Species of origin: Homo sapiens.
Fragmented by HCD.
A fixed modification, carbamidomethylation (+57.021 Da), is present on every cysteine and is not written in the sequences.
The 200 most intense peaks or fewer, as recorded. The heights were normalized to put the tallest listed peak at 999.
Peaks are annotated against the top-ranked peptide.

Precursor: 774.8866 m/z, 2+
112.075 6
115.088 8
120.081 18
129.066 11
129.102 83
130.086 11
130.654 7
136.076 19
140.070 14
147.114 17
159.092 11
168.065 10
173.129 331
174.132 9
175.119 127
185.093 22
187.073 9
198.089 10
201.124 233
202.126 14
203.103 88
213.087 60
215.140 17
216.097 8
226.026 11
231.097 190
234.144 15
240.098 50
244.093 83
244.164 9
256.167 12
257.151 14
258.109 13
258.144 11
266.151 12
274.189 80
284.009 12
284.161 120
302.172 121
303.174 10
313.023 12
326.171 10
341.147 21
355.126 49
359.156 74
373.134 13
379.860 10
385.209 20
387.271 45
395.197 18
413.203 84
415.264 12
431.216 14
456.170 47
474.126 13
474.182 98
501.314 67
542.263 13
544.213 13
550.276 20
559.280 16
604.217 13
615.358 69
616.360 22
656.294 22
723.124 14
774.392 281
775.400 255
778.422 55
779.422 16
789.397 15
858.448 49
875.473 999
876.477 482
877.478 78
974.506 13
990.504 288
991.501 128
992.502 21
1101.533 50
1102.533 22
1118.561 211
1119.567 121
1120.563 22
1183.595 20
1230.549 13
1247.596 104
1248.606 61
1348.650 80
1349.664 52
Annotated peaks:
- y1+ +R, 175.119
- y2+ +V, 274.189
- y3+ +I, 387.271
- y4+ +N, 501.314
- y5+ +N, 615.358
- y6+ +Y, 778.422
- y7+ +P, 875.473
- y8+ +D, 990.504
- y9+ +Q, 1118.561
- y10+ +E, 1247.596
- y11+ +T, 1348.650
- b2+ +SL, 201.124
- b3+ +T, 302.172
- b4+ +E, 431.216
- b5+ +Q, 559.280
- y7-NH3+, 858.448
- y9-NH3+, 1101.533
- b3-H2O+, 284.161
- b4-H2O+, 413.203
- b6-H2O+, 656.294
- a2+, 173.129
- internal-DP-CO, 185.093
- internal-TE-CO, 203.103
- internal-DP, 213.087
- internal-LT, 215.140
- internal-QD-CO, 216.097
- internal-TE, 231.097
- internal-EQ-H2O, 240.098
- internal-QD, 244.093
- internal-EQ, 258.109
- internal-QDP, 341.147
- internal-EQD-H2O, 355.126
- internal-TEQ, 359.156
- internal-EQD, 373.134
- internal-TEQD, 474.182
- immonium Y, 136.076
- a2+ isotope, 174.132
- b2+ isotope, 202.126
- b3+ isotope, 303.174
- y5+ isotope, 616.360
- y6+ isotope, 779.422
- y7+ isotope, 876.477
- y7+ 2nd isotope, 877.478
- y8+ isotope, 991.501
- y8+ 2nd isotope, 992.502
- y9-NH3+ isotope, 1102.533
- y9+ isotope, 1119.567
- y9+ 2nd isotope, 1120.563
- y10+ isotope, 1248.606
- y11+ isotope, 1349.664
Possible identities: {"SLTEQDPYNNIVR": "almost certain, 99%"}
PTMs: none
Theoretical neutral mass: 1547.7580 Da
Matched intensity: 82%
Source protein: Methylmalonyl-CoA mutase, mitochondrial (MMUT, P22033)
Species: Homo sapiens
Neutral mass: 1547.759 Da
Order taken from the database: S1-L2